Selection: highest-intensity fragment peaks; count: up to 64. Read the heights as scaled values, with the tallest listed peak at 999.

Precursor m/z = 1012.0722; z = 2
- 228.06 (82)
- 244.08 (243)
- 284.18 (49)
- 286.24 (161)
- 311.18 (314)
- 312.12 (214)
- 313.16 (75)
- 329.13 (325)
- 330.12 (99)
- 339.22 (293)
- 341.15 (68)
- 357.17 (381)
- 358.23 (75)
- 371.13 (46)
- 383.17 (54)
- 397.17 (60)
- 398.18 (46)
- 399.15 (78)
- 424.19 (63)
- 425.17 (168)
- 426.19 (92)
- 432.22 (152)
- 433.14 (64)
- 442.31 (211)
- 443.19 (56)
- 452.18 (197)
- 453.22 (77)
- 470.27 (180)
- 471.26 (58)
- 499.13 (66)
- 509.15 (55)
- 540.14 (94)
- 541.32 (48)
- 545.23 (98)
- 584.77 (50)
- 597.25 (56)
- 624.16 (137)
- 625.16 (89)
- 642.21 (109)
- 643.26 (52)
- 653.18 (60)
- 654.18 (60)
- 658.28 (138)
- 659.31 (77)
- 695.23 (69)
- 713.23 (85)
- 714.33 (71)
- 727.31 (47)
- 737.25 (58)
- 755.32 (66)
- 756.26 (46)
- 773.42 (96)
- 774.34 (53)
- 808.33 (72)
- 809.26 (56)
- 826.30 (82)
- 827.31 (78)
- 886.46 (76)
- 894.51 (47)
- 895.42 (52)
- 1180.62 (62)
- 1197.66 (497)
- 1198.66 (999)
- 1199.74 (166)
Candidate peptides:
- EGGILGDLAPTLLDLLGVEK (confidence 99%)
Monoisotopic mass: 2022.1249 Da
Precursor error: +2.5 ppm
Taxon: Bacillus subtilis
Fragment assignments: b3 at 244.08, a4 at 329.13, b4-18 at 339.22, b4 at 357.17, y4 at 432.22, a5 at 442.31, b5-18 at 452.18, b5 at 470.27, b5 M+1 at 471.26, b6-18 at 509.15, y5 at 545.23, b7-18 at 624.16, b7 at 642.21, b7 M+1 at 643.26, y6 at 658.28, y6 M+1 at 659.31, a8 at 727.31, b8 at 755.32, y7 at 773.42, y7 M+1 at 774.34, b9-18 at 808.33, b9 at 826.30, y8 at 886.46, a10 at 895.42, y11-17 at 1180.62, y11 at 1197.66

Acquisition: Species: Bacillus subtilis subsp. subtilis NCIB 3610 = ATCC 6051 = DSM 10. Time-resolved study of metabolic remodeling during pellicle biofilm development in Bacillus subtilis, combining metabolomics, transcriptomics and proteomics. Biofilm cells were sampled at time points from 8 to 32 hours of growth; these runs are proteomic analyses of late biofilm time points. The sample: strain: NCIB 3610; material: pellicle biofilm cells; time: 28 h. The peptides come from proteins digested with trypsin. Peptide fragmentation: HCD. MS2 resolution: low (0.5 m/z tolerance).